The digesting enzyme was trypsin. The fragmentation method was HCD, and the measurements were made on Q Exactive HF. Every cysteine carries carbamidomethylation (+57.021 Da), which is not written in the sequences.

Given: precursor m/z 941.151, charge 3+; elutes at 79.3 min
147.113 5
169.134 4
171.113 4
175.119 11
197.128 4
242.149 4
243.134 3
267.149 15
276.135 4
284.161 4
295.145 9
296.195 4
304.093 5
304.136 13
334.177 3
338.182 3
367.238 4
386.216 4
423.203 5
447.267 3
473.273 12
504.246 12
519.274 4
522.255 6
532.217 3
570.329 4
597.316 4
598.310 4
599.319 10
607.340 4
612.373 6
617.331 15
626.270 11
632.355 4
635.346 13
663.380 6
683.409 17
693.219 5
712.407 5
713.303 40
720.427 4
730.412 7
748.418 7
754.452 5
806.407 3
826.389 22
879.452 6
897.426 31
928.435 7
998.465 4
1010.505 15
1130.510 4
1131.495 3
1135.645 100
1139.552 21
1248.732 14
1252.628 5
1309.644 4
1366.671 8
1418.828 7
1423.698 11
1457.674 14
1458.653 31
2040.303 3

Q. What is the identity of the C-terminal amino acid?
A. Arginine, symbol R.

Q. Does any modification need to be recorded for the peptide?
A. Negative.

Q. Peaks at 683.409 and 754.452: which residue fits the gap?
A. It works out to 71.043, which fits alanine (A) (residue mass 71.037).

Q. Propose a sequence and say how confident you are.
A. STKPVVAAINGSCLGGGLELAISCQYR
Probability correct: 0.99

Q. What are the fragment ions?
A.
| m/z | ion |
|---|---|
| 175.119 | y1 +R |
| 338.182 | y2 +Y |
| 626.270 | y4 +CQ |
| 713.303 | y5 +S |
| 826.389 | y6 +I |
| 897.426 | y7 +A |
| 1010.505 | y8 +L |
| 1139.552 | y9 +E |
| 1252.628 | y10 +L |
| 1309.644 | y11 +G |
| 1366.671 | y12 +G |
| 1423.698 | y13 +G |
| 612.373 | b6 |
| 683.409 | b7 +A |
| 754.452 | b8 +A |
| 242.149 | internal VAA |
| 296.195 | internal PVV |
Likely also present: ISTYGLLPGGIQPLPQTK, 2+, precursor 942.04. Ions: y1 147.113, y4 473.273, b5 522.255, b7 748.418, y11 1135.645, y12 1248.732, y14 1418.828